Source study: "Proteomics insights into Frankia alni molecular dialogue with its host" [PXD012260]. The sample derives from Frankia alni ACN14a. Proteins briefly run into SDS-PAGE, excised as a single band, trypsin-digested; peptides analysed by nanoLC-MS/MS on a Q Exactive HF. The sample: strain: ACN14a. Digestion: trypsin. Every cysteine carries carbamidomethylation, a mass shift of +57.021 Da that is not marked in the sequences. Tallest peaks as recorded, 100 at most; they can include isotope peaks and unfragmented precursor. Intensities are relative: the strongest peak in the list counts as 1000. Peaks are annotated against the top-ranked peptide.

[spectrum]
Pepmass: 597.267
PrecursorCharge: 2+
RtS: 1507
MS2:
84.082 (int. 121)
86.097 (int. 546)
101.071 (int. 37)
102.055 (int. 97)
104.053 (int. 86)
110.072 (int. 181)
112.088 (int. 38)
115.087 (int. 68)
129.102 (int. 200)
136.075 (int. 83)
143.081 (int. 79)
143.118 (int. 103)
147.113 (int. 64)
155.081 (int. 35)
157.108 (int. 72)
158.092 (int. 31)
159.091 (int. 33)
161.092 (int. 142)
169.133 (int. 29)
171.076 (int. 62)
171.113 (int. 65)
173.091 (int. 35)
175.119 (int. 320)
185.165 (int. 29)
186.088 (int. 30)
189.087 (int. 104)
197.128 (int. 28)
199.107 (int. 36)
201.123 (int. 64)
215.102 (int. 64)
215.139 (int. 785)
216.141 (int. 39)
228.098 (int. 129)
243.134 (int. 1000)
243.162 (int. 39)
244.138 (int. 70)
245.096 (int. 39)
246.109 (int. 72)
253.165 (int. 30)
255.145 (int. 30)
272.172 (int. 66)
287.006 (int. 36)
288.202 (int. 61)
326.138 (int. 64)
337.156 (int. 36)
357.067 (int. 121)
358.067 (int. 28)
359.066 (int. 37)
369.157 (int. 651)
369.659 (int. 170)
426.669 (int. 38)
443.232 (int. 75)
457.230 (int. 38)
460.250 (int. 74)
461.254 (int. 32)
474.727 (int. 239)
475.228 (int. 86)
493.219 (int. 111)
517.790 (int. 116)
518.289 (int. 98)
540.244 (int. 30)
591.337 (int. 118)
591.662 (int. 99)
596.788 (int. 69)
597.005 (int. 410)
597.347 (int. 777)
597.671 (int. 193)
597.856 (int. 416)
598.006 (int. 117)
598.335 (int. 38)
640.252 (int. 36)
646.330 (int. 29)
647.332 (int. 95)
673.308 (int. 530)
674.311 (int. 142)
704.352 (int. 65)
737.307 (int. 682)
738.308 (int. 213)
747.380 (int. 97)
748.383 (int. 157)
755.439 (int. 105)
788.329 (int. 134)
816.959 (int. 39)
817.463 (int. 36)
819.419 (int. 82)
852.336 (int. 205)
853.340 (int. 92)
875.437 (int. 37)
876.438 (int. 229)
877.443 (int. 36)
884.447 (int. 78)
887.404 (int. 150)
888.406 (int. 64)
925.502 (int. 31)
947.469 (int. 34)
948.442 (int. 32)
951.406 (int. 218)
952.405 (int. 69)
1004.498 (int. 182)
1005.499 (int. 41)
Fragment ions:
  175.119 y1
  493.219 y4
  640.252 y5
  737.307 y6
  369.157 y6^2
  852.336 y7
  426.669 y7^2
  951.406 y8
  243.134 b2
  457.230 b4
  157.108 y1-H2O
  158.092 y1-NH3
  673.308 y6-CH4SO
  337.156 y6-CH4SO^2
  887.404 y8-CH4SO
  215.139 a2
  215.102 internal VD
  245.096 internal PM[+15.9949]
  86.097 imm L/I
  102.055 imm E
  104.053 imm M
  112.088 imm R-NH3
  216.141 a2 M+1
  244.138 b2 M+1
  369.659 y6^2 M+1
  674.311 y6-CH4SO M+1
  738.308 y6 M+1
  853.340 y7 M+1
  888.406 y8-CH4SO M+1
  952.405 y8 M+1
Best hit: LEVDPM[+15.9949]SCAR (prob. 99%)
Modifications: oxidation on M6
Chemical formula: C47H80N14O18S2
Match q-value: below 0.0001
Taxon: Frankia alni
Neutral mass: 1192.519 Da
Order not shown by the fragments: L1-E2, S7-A9
Likely also present: TSGAGATWSTPR [z=2] - b2 189.087, b3 246.109, y2 272.172, y4 460.250, y5 646.330, y6 747.380, y8 875.437